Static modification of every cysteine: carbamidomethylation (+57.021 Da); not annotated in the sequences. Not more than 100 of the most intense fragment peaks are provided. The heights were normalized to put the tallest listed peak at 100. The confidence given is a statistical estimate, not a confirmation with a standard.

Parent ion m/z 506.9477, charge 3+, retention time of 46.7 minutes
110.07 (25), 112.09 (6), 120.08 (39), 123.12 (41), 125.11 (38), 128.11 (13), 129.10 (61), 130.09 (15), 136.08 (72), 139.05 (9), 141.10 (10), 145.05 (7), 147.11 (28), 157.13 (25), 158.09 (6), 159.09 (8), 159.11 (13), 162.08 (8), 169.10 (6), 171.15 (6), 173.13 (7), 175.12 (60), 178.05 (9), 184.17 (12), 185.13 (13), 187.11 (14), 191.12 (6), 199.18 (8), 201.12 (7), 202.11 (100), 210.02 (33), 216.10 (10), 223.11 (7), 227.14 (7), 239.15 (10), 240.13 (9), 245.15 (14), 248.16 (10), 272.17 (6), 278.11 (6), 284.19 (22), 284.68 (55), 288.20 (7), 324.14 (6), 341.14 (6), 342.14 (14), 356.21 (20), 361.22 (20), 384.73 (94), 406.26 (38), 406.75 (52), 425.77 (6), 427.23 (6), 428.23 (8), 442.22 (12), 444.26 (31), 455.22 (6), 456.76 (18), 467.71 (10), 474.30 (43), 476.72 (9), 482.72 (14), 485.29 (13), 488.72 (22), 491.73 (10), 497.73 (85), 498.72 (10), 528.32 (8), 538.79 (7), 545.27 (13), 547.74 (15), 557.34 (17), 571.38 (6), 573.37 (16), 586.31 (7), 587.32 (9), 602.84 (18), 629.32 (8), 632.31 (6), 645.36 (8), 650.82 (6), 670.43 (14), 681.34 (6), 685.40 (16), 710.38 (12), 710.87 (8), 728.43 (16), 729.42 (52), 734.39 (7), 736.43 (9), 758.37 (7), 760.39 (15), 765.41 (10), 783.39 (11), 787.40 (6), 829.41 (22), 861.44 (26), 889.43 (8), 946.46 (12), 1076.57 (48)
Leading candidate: VSQKPGADYVLSVR
Reliability: 99%
Mods: none; Error: +0.7 ppm; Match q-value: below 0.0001; From protein: Protein-tyrosine kinase 6 (Ptk6, Q64434)
Interpreted peaks: 112.09 = Imm-R-NH3, 136.08 = Imm-Y, 158.09 = y1-NH3, 159.11 = a2, 169.10 = b2-H2O, 175.12 = y1, 187.11 = b2, 361.22 = y3, 474.30 = y4, 538.79 = y10++, 573.37 = y5, 602.84 = y11++, 710.38 = y13++, 736.43 = y6, 783.39 = b8, 946.46 = b9, 1076.57 = y10

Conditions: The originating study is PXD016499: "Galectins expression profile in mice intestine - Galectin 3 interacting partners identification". Species: Mus musculus. Jejunum enterocyte lysates (Triton X-100/NP40); lactose-agarose pull-down with on-bead trypsin/LysC digestion, or Gal3-His Ni-NTA pull-down, SDS-PAGE band, in-gel digestion, StageTip desalting; nanoLC-MS/MS on Q Exactive HF-X or Orbitrap Fusion. Digestion: trypsin. Frag. method: HCD.